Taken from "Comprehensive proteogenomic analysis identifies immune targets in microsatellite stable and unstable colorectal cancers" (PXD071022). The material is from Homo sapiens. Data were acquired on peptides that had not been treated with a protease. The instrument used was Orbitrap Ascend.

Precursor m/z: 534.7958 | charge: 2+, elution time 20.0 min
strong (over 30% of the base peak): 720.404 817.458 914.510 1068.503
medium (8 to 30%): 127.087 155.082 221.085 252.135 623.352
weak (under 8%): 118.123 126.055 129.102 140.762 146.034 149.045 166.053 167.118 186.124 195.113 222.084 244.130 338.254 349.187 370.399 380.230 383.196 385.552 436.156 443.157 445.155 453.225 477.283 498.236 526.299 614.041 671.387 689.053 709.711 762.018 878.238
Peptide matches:
1) GPPPPPPGKPQ: 0.99
PTMs: none
Monoisotopic mass: 1067.5764 Da
Precursor error: +0.6 ppm
Explained intensity: 79%
Bonds covered: 6 of 10
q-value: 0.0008
Protein match: Salivary acidic proline-rich phosphoprotein 1/2 (PRH1, P02810)
Protein positions: 137-147
Protein's organism: Homo sapiens
Measured neutral mass: 1067.577 Da
Fragment ions:
244.130  y2
526.299  y5
623.352  y6
720.404  y7
817.458  y8
914.510  y9
155.082  b2
252.135  b3
349.187  b4
127.087  a2
167.118  int PP-CO
186.124  int GK
195.113  int PP
380.230  int PPGK
477.283  int PPPGK